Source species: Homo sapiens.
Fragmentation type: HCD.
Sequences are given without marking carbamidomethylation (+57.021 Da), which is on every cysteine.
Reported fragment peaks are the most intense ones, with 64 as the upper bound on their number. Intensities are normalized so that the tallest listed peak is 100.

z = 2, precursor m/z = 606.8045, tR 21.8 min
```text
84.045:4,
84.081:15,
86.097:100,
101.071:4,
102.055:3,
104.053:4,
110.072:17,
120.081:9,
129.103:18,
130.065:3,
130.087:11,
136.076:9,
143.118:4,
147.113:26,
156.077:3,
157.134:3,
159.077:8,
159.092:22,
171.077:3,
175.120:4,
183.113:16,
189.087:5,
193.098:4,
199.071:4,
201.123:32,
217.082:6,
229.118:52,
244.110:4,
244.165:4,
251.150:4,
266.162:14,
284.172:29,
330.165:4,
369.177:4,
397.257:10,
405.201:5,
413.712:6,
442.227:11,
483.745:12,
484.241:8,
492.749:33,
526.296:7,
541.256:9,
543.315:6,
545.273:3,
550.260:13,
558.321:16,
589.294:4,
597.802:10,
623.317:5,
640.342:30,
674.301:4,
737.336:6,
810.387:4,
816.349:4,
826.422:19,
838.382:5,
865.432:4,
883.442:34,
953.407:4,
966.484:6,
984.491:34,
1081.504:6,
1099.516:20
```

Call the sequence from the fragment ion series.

Precursor m/z = 606.8045, charge = 2+, neutral mass = 1211.594 Da.

From a start of water plus a proton (19.018), the y ions read from the C-terminal end:
y1 147.113: +128.095 = K
y2 284.172: +137.059 = H
y3 397.257: +113.085 = L/I
y4 526.296: +129.039 = E
y5 640.342: +114.046 = N
y6 826.422: +186.080 = W
y7 883.442: +57.020 = G
y8 984.491: +101.049 = T
y9 1099.516: +115.025 = D
From: last y ion; to: whole peptide (MH+); difference: 113.09 = L/I

b-ion ladder, read starting at the N-terminus, from a single proton (1.007):
b2 229.118: +228.111 = a gap (could be D + L/I, or E + V, or M + P, in either order)
b3 330.165: +101.047 = T
b 816.349: +486.184 = a gap of unknown composition
Subtracting water and the last b ion from MH+: 378.24 = a gap of unknown composition

The matching sequence is LDTGWNELHK, which has a calculated mass of 1211.593 Da. The steps do not tell L from I, so the letters chosen there are not shown by the ladders.

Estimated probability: 99%
Peaks accounted for: 84.045: Imm-E-18, 84.081: Imm-K-17, 86.097: Imm-L/I, 102.055: Imm-E, 110.072: Imm-H, 129.103: y1-18, 130.087: y1-17, 147.113: y1, 159.077: int TG, 159.092: Imm-W, 189.087: int DT-28, 199.071: int DT-18, 201.123: a2, 217.082: int DT, 229.118: b2, 244.110: int GW, 251.150: int LH, 266.162: y2-18, 284.172: y2, 330.165: b3, 369.177: b4-18, 397.257: y3, 405.201: y6-17^2, 413.712: y6^2, 442.227: y7^2, 483.745: y8-18^2, 484.241: y8-17^2, 492.749: y8^2, 526.296: y4, 541.256: y9-18^2, 550.260: y9^2, 597.802: prec-18^2, 623.317: y5-17, 640.342: y5, 816.349: b7, 826.422: y6, 865.432: y7-18, 883.442: y7, 966.484: y8-18, 984.491: y8, 1081.504: y9-18, 1099.516: y9